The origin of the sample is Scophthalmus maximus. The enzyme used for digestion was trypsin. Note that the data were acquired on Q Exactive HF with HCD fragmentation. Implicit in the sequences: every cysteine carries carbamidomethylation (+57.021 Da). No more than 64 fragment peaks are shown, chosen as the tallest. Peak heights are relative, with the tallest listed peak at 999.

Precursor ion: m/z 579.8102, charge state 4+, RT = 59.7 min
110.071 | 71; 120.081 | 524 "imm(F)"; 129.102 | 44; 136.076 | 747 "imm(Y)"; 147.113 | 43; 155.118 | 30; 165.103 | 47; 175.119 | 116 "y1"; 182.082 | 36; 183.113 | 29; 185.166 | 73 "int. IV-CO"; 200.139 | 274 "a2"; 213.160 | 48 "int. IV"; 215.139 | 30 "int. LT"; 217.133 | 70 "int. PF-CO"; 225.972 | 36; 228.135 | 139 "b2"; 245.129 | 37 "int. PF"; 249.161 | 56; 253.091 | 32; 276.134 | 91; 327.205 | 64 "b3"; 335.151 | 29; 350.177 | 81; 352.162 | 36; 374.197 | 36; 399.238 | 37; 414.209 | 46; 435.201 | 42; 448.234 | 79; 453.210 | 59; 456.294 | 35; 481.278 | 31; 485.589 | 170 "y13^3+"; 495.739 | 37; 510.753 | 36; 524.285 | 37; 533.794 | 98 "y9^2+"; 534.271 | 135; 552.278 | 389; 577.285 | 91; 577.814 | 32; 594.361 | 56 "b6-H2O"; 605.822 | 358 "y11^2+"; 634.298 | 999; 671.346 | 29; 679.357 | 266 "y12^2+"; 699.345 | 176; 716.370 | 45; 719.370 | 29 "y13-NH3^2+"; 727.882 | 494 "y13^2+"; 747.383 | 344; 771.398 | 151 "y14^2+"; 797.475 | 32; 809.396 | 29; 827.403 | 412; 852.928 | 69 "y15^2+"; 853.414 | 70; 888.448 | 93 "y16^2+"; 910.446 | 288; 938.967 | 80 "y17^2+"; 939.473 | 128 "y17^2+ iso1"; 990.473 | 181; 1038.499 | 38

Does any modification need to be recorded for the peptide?
No reportable modification.

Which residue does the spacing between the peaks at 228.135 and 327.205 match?
Gap of 99.070 observed, consistent with residue mass 99.068 for valine (V).

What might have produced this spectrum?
{"NIVLTAYSPFGSPARPPEMIR": "99%"}
Apparently also in the isolation window: HDVTVFQYIGELCR (3+), giving 253.091: b2, 335.151: y2, 352.162: b3, 448.234: y3, 453.210: b4, 552.278: b5, 634.298: y5, 699.345: b6, 747.383: y6, 827.403: b7, 910.446: y7, 990.473: b8, 1038.499: y8